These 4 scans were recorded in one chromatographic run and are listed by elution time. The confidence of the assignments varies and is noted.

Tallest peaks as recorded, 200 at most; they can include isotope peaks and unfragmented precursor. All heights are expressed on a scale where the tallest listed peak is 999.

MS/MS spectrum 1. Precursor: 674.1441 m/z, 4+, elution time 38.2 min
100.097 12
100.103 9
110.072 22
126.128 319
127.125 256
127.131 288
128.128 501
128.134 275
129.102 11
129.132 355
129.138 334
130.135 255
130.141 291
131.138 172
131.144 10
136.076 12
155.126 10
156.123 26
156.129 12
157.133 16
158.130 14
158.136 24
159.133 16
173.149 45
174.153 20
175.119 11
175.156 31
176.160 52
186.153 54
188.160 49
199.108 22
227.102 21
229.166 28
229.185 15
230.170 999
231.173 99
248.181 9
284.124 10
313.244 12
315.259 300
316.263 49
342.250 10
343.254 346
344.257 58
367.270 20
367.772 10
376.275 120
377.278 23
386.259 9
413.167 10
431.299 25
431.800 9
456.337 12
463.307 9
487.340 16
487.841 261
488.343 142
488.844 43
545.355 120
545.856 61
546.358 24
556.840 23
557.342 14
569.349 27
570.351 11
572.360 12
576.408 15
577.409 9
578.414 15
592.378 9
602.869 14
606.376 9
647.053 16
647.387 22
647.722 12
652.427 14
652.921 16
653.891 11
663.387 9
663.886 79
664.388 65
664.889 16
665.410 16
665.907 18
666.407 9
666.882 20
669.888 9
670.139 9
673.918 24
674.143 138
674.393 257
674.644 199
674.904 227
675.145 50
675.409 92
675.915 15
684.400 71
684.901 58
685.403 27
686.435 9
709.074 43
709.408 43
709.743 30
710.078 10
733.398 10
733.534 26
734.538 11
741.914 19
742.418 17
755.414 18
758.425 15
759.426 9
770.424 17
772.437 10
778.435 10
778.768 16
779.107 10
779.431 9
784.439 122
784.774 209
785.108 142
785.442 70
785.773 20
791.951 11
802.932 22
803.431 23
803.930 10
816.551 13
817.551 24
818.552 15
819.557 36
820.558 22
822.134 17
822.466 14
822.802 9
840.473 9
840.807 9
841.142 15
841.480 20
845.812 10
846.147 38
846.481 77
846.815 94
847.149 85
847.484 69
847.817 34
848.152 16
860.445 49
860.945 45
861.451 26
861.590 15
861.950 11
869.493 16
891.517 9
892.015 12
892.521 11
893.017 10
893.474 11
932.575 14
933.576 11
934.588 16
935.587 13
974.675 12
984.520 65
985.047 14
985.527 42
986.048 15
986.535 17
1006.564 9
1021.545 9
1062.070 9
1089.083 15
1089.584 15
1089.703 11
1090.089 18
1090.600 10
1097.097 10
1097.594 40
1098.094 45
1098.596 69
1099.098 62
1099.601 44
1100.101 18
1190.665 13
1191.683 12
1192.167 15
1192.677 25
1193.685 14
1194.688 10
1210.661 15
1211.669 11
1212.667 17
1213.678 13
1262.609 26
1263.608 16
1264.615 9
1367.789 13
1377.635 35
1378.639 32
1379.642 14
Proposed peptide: no confident match

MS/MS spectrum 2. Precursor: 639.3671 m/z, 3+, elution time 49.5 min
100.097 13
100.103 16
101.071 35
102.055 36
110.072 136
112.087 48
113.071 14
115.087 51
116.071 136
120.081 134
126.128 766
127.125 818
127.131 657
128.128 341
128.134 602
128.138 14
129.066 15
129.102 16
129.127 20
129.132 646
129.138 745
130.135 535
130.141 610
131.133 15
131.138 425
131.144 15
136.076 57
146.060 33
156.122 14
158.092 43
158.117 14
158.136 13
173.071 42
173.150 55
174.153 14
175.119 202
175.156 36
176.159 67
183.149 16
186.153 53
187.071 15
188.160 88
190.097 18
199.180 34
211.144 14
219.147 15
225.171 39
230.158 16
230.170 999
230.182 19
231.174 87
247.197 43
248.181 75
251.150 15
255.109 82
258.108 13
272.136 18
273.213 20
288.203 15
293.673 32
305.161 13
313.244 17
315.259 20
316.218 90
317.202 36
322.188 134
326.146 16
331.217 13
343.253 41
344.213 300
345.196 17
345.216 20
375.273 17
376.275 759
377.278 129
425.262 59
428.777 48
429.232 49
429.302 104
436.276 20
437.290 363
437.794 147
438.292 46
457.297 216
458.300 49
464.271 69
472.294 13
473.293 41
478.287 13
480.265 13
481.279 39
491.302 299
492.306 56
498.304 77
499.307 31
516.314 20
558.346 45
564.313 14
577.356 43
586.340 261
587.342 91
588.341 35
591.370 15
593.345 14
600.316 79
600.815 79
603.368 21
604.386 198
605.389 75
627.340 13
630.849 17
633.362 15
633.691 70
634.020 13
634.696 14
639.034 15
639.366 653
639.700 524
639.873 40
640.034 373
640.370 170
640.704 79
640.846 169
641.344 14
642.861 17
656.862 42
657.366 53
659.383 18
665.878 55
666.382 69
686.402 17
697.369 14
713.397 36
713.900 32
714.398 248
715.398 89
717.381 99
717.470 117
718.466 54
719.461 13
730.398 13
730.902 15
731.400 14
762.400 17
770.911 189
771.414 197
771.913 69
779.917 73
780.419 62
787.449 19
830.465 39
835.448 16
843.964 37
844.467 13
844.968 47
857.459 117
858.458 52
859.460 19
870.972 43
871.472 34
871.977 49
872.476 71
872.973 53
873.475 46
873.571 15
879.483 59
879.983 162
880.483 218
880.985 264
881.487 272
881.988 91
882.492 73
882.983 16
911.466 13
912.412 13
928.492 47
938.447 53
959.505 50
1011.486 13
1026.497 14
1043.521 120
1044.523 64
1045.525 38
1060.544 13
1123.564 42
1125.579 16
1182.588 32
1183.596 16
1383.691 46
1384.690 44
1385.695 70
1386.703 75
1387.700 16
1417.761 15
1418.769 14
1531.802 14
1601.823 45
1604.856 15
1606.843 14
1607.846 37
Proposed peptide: [TMT6plex]-NLEQE[Methyl]ADRLIDK[TMT6plex]
Chance of being right: 0.90
Explained peaks: intact tag (230.170) | reporter (127.125) | reporter (126.128) | y1 (376.275) | reporter (129.138) | reporter (127.131) | parent 3+ (639.366) | reporter (129.132) | reporter (130.141) | reporter (128.134) | reporter (130.135) | parent 3+ M+1 (639.700) | reporter (131.138) | parent 3+ M+2 (640.034) | y5 2+ (437.290) | reporter (128.128) | b1 (344.213) | y2 (491.302) | b3 (586.340) | b4 (714.398) | b2 (457.297) | y3 (604.386) | b11 2+ M+1 (771.414) | b11 2+ (770.911) | parent 3+ M+3 (640.370) | y5 2+ M+1 (437.794) | y1 M+1 (377.278) | b7 (1043.521) | b5 (857.459) | y4 (717.470) | a2 (429.302) | b3 M+1 (587.342) | a1 (316.218) | b4 M+1 (715.398) | intact tag M+1 (231.174) | b8 2+ M+1 (600.815) | b8 2+ (600.316) | internal-DRLI (498.304) | y3 M+1 (605.389) | parent-NH3 3+ (633.691) | b11 2+ M+2 (771.913) | y9 2+ M+1 (666.382) | b7 M+1 (1044.523) | y2 M+1 (492.306) | y9 2+ (665.878) | y9-NH3 2+ (657.366) | b5 M+1 (858.458) | b2 M+1 (458.300) | y5-NH3 2+ (428.777) | Imm-R-NH3 (112.087) | b6 (928.492) | y5 2+ M+2 (438.292) | a3 (558.346) | b9 2+ (656.862) | y2-H2O (473.293) | b7 M+2 (1045.525) | b10 2+ (713.397) | Imm-E (102.055) | b3 M+2 (588.341) | Imm-Q (101.071) | b10 2+ M+1 (713.900) | b8-NH3 (1182.588) | internal-DRLI M+1 (499.307) | b1 M+1 (345.216) | reporter (129.127) | b5 M+2 (859.460) | internal-DR (272.136) | a4 (686.402) | b11-NH3 2+ (762.400) | b8-NH3 M+1 (1183.596) | reporter (131.144) | y5 (873.571) | reporter (131.133) | y10 2+ M+1 (730.902) | parent-H2O 3+ (633.362) | internal-AD (187.071) | reporter (128.138) | y10 2+ M+2 (731.400) | b7-NH3 (1026.497) | b4-NH3 (697.369) | y10 2+ (730.398) | b6-NH3 (911.466) | parent-NH3 3+ M+1 (634.020) | internal-EQ (258.108)

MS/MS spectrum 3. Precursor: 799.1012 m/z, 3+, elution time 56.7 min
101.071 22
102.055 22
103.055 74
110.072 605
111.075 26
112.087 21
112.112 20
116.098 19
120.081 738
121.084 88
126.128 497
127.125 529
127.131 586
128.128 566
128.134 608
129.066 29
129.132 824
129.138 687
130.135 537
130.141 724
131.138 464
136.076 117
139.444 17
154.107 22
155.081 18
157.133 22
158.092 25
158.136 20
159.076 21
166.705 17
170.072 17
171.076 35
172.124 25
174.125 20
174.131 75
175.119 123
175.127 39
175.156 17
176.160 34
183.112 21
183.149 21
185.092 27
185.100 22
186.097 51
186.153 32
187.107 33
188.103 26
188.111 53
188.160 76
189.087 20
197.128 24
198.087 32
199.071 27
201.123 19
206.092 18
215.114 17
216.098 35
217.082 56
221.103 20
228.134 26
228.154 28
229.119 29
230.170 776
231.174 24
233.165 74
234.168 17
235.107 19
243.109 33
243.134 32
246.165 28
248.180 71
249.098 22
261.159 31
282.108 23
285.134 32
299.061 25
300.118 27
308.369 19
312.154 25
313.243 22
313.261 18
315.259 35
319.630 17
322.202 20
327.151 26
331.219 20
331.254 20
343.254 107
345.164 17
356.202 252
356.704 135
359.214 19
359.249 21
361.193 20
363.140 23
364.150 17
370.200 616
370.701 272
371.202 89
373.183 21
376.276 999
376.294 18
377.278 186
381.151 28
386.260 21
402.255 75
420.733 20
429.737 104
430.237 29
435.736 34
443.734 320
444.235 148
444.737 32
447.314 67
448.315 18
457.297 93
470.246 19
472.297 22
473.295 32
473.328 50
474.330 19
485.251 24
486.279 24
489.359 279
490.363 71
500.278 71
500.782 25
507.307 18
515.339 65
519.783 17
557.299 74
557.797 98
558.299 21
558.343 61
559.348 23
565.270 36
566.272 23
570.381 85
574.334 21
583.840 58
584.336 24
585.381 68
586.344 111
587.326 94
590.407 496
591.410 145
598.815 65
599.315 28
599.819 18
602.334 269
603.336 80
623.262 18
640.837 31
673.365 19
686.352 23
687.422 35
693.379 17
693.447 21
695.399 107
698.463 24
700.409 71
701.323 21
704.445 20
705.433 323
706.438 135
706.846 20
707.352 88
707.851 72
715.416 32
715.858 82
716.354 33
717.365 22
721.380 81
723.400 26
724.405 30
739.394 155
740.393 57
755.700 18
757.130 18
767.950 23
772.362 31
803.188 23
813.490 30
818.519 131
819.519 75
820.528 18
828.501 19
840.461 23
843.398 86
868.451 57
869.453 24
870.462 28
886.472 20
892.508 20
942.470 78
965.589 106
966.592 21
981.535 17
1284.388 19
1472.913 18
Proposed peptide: [TMT6plex]-LNEH[Oxidation]FLNTTDFLDTIK[TMT6plex]
Chance of being right: 0.60
Next best: something else - 0.40
Explained peaks: y1 (376.276) | reporter (129.132) | intact tag (230.170) | Imm-F (120.081) | reporter (130.141) | reporter (129.138) | b4 2+ (370.200) | reporter (128.134) | Imm-H (110.072) | reporter (127.131) | reporter (128.128) | reporter (130.135) | reporter (127.125) | reporter (126.128) | y3 (590.407) | reporter (131.138) | y4 (705.433) | b5 2+ (443.734) | y2 (489.359) | b4 2+ M+1 (370.701) | y1 M+1 (377.278) | b4 (739.394) | b5 2+ M+1 (444.235) | y3 M+1 (591.410) | y4 M+1 (706.438) | y5 (818.519) | b3 (586.344) | b1 (343.254) | y6 (965.589) | b7 2+ M+1 (557.797) | b2 (457.297) | b4 2+ M+2 (371.202) | Imm-F M+1 (121.084) | b10-NH3 2+ (707.352) | b10 2+ (715.858) | b4-H2O (721.380) | y5 M+1 (819.519) | b7 2+ (557.299) | internal-FL-CO (233.165) | b10-NH3 2+ M+1 (707.851) | y2 M+1 (490.363) | b6 2+ (500.278) | b8-H2O 2+ (598.815) | a3 (558.343) | b5-H2O (868.451) | b4 M+1 (740.393) | internal-TD (217.082) | a1 (315.259) | y4-H2O (687.422) | internal-NT (216.098) | b10 2+ M+1 (716.354) | b5 2+ M+2 (444.737) | internal-NT-H2O (198.087) | internal-FL (261.159) | internal-LD (229.119) | b8-H2O 2+ M+1 (599.315) | internal-TD-H2O (199.071) | internal-NT-CO (188.103) | internal-LN (228.134) | Imm-H M+1 (111.075) | b6 2+ M+1 (500.782) | intact tag M+1 (231.174) | b5-H2O M+1 (869.453) | a3 M+1 (559.348) | Imm-E (102.055) | b7 2+ M+2 (558.299) | y6 M+1 (966.592) | y1-NH3 (359.249) | internal-TD-CO (189.087) | b4-H2O 2+ (361.193) | internal-LD-CO (201.123) | y5 M+2 (820.528) | b8-H2O 2+ M+2 (599.819) | b6-H2O (981.535) | internal-TDF (364.150) | internal-FL-CO M+1 (234.168)

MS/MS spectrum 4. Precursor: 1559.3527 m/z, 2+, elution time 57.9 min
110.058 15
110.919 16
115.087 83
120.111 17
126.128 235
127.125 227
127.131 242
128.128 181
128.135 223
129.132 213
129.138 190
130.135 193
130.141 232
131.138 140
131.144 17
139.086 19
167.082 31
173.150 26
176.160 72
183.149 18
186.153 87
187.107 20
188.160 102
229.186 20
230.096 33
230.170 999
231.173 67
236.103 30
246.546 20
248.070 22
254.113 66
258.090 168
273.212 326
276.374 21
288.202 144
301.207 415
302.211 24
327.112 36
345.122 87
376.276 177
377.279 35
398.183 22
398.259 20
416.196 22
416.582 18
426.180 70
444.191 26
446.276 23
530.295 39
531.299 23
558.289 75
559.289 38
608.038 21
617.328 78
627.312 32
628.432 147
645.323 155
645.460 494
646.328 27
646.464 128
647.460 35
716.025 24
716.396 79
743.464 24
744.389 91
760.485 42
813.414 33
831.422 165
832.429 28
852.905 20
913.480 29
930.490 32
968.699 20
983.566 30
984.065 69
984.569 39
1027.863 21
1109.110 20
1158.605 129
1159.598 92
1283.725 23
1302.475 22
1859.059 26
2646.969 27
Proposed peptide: [TMT6plex]-APC[Carbamidomethyl]SVSVLDTPGPPINFVFEDIRK[TMT6plex] isolated at M+1
Chance of being right: 0.90
Explained peaks: intact tag (230.170) | y3 (645.460) | b1 (301.207) | a1 (273.212) | reporter (127.131) | reporter (126.128) | reporter (130.141) | reporter (127.125) | reporter (128.135) | reporter (129.132) | reporter (130.135) | reporter (129.138) | reporter (128.128) | y1 (376.276) | internal-PC[Carbamidomethyl] (258.090) | b6 (831.422) | b4 (645.323) | y3-NH3 (628.432) | reporter (131.138) | b9 (1158.605) | y3 M+1 (646.464) | b5 (744.389) | internal-PC[Carbamidomethyl]S (345.122) | a5 (716.396) | a4 (617.328) | b3 (558.289) | intact tag M+1 (231.173) | y4 (760.485) | a3 (530.295) | b3 M+1 (559.289) | internal-PC[Carbamidomethyl]S-H2O (327.112) | y1 M+1 (377.279) | internal-PC[Carbamidomethyl]-CO (230.096) | b6-H2O (813.414) | b7 (930.490) | b4-H2O (627.312) | b6 M+1 (832.429) | b4 M+1 (646.328) | internal-PC[Carbamidomethyl]SV (444.191) | b1 M+1 (302.211) | y4-NH3 (743.464) | a3 M+1 (531.299) | internal-C[Carbamidomethyl]S (248.070) | internal-SV (187.107) | b2 (398.259) | reporter (131.144)

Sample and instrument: Sample origin: Mus musculus. Proteome profiling of tibialis anterior muscle from wild-type C57BL/6 mice and two dystrophin-deficient Duchenne muscular dystrophy models (mdx and mdx52) at three ages, with three mice per group. Each age was analysed as one TMT10 set containing all three genotypes, then fractionated by peptide isoelectric focusing. Conditions of this sample: strain: C57BL/6 background; material: tibialis anterior muscle; health: mixed: healthy and Duchenne muscular dystrophy models; multiplexed genotypes: wild type, mdx, mdx52 (3 mice each); fraction: IEF fraction 51. Cleaved with trypsin. The instrument was Q Exactive, and the fragmentation method was HCD.